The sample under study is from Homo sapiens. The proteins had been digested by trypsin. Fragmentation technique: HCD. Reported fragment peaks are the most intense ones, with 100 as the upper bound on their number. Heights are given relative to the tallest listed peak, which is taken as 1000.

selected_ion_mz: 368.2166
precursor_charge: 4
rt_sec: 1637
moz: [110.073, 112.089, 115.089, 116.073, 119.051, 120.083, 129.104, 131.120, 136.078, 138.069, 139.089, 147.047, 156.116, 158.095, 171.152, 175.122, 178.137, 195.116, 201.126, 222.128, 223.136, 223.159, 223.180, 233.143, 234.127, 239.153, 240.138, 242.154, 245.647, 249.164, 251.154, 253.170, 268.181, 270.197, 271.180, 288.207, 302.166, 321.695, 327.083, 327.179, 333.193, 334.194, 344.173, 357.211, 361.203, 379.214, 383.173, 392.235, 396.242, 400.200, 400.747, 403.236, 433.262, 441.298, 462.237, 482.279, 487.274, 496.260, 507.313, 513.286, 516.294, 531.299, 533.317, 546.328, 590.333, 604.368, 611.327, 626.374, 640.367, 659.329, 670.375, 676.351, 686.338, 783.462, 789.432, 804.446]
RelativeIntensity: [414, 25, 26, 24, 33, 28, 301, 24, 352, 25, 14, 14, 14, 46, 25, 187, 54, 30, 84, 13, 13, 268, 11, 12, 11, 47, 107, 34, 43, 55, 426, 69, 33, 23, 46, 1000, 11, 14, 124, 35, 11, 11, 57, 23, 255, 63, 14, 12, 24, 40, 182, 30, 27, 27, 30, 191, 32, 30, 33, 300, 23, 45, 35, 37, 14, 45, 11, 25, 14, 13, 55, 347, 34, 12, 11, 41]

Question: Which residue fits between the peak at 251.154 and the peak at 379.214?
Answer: The residue mass of glutamine (Q) is 128.059, which matches the gap of 128.060.

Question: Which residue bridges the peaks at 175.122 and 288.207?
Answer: It works out to 113.085, which fits leucine or isoleucine (L/I) (residue mass 113.084).

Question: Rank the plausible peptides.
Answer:
* HLQKYLRQDLR | 0.99

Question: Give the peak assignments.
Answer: Imm-H = 110.073 | Imm-R-NH3 = 112.089 | Imm-Y = 136.078 | y1-NH3 = 158.095 | y1 = 175.122 | a2 = 223.159 | b2-H2O = 233.143 | LQ internal = 242.154 | b4-NH3++ = 245.647 | b2 = 251.154 | y2-H2O = 270.197 | y2-NH3 = 271.180 | y2 = 288.207 | b5-NH3++ = 327.179 | b3-H2O = 361.203 | b3 = 379.214 | b6++ = 392.235 | RQD internal = 400.200 | y6++ = 400.747 | y3 = 403.236 | YLR internal = 433.262 | y7++ = 482.279 | b4 = 507.313 | y4-H2O = 513.286 | y4 = 531.299 | LQKY internal = 533.317 | y8++ = 546.328 | b5 = 670.375 | b6 = 783.462

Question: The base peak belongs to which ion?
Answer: The ion observed at m/z 288.207 is y2. It represents the last 2 residues (LR), charge 1+.

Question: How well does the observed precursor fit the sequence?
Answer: Since the calculated m/z is 368.2138, the error works out to +7.5 ppm.

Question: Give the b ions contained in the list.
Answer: b2, b3, b4, b5 and b6.

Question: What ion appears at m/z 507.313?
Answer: You are looking at b4 at m/z 507.313, which corresponds to the first 4 residues (HLQK), charge 1+.